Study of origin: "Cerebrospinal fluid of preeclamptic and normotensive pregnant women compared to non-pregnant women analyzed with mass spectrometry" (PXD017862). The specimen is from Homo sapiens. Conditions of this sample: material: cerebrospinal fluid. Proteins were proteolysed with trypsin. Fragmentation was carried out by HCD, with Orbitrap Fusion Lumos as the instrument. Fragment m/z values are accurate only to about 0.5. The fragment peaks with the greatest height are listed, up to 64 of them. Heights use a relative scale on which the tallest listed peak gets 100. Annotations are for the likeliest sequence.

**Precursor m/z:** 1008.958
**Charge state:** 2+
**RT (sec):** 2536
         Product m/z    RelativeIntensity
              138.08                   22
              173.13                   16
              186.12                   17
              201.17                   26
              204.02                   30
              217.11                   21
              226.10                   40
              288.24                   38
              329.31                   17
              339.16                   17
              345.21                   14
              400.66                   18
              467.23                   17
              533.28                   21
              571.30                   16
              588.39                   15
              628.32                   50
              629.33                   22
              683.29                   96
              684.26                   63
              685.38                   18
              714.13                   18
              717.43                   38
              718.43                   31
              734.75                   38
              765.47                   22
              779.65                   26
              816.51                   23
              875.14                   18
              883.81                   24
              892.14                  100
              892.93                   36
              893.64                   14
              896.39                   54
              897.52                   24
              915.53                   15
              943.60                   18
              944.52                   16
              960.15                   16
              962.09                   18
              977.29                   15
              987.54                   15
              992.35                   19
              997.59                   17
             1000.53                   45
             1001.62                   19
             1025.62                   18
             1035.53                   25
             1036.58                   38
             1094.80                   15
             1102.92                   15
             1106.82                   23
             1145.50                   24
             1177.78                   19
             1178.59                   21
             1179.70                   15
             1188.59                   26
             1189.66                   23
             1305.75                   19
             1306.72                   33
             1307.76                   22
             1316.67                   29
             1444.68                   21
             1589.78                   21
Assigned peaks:
m/z 288.24: y2
m/z 345.21: y3
m/z 571.30: y5
m/z 628.32: y6
m/z 765.47: y7
m/z 896.39: y8
m/z 1025.62: y9
m/z 1188.59: y10
m/z 1316.67: y11
m/z 1444.68: y12
m/z 779.65: y13^2+
m/z 892.14: y15^2+
m/z 943.60: y16^2+
m/z 992.35: b8
m/z 217.11: b2-H2O
m/z 683.29: b6-H2O
m/z 629.33: y6 iso1
m/z 897.52: y8 iso1
m/z 1189.66: y10 iso1
Sequence: MCPQLQQYEMHGPEGLR
Probability: 99%
Modifications: none; Elemental formula: C85H133N25O26S3; Matched intensity: 38%; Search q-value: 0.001; Order not fixed by the main ion series: P3-Q4, P13-E14, L16-R17